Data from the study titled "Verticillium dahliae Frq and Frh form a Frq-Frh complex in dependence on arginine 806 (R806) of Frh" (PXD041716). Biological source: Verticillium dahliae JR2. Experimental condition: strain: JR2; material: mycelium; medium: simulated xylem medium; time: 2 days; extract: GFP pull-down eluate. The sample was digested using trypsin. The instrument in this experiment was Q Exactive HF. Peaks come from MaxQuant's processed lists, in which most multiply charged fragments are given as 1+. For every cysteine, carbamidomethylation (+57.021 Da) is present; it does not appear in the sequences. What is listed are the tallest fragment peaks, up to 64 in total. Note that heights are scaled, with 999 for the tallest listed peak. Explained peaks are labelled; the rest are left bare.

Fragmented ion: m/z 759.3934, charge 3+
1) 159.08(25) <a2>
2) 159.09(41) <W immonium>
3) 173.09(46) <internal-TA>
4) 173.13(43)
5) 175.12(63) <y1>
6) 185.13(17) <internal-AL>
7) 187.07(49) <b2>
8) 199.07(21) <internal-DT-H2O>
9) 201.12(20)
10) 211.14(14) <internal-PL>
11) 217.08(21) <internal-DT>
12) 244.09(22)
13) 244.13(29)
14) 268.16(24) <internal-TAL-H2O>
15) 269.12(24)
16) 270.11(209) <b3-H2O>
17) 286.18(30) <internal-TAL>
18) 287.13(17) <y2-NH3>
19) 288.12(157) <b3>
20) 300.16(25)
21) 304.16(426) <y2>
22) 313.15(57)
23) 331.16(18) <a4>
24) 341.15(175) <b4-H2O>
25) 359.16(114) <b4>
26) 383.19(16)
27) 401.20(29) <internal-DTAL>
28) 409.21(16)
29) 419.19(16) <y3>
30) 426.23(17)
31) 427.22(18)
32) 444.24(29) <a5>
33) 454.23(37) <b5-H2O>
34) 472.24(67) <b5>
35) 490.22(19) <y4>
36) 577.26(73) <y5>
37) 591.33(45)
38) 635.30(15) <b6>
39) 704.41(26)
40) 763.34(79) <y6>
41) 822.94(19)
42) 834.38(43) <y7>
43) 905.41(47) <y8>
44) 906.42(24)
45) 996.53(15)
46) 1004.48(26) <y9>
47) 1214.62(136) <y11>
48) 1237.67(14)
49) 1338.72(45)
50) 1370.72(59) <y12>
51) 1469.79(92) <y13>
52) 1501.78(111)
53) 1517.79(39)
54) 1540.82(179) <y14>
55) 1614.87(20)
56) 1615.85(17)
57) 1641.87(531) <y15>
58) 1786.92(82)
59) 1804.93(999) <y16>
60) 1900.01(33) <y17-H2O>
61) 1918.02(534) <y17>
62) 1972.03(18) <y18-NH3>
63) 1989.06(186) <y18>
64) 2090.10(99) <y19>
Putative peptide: ADTALYTAVRPLVAAWSADER, high, 99%
Mods: none
Share of listed intensity explained: 87%
Cleavages seen: 18 of 20
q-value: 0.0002
Measured neutral mass: 2275.158 Da